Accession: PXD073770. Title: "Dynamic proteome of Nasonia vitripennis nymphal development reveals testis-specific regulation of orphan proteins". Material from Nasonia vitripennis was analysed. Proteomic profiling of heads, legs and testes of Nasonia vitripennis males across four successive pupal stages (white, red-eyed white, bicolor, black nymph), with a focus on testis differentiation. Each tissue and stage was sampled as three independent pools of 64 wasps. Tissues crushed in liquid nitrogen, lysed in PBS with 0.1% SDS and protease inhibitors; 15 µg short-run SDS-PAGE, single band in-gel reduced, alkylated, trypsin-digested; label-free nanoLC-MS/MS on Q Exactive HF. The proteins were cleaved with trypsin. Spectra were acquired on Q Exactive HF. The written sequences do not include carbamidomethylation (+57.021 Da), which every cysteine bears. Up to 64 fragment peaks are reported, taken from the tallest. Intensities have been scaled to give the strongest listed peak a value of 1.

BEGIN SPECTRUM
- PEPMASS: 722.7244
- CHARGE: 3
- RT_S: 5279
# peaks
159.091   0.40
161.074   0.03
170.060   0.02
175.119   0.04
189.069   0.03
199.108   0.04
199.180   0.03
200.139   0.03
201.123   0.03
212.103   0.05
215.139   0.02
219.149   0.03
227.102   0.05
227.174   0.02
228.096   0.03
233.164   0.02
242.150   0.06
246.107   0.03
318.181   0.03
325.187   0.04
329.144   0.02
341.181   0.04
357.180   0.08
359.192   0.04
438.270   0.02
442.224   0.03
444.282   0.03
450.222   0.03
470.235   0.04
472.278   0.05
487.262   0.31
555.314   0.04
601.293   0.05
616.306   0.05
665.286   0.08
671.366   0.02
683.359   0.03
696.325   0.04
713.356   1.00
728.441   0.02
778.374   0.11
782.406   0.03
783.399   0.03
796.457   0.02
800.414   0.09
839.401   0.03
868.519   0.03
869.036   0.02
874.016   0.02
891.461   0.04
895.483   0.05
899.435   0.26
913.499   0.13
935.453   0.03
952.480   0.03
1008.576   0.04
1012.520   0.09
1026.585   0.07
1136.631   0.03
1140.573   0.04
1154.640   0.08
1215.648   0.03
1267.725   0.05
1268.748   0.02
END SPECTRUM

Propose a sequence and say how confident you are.
TGSLIAQELLQIWPEPTNR (99%)

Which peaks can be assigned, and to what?
| m/z | ion |
|---|---|
| 175.119 | y1 |
| 487.262 | y4 |
| 616.306 | y5 |
| 713.356 | y6 |
| 357.180 | y6 2+ |
| 899.435 | y7 |
| 450.222 | y7 2+ |
| 1012.520 | y8 |
| 1140.573 | y9 |
| 246.107 | b3 |
| 359.192 | b4 |
| 472.278 | b5 |
| 671.366 | b7 |
| 800.414 | b8 |
| 913.499 | b9 |
| 1026.585 | b10 |
| 1154.640 | b11 |
| 1267.725 | b12 |
| 470.235 | y4-NH3 |
| 696.325 | y6-NH3 |
| 228.096 | b3-H2O |
| 341.181 | b4-H2O |
| 782.406 | b8-H2O |
| 895.483 | b9-H2O |
| 1008.576 | b10-H2O |
| 1136.631 | b11-H2O |
| 444.282 | a5 |
| 199.108 | internal-PT |
| 199.180 | internal-LI-CO |
| 201.123 | internal-SL |
| 227.102 | internal-PE |
| 227.174 | internal-LI |
| 242.150 | internal-LQ |
| 329.144 | internal-AQE |
| 159.091 | Imm-W |

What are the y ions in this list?
y1, y4, y5, y6, y7, y8 and y9.

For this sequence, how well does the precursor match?
Theoretical m/z = 722.7233, thus error = +1.5 ppm.

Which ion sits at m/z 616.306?
Assignment for m/z 616.306: y5, i.e. the last 5 residues (EPTNR), charge 1+.

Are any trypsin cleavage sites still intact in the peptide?
The peptide contains none.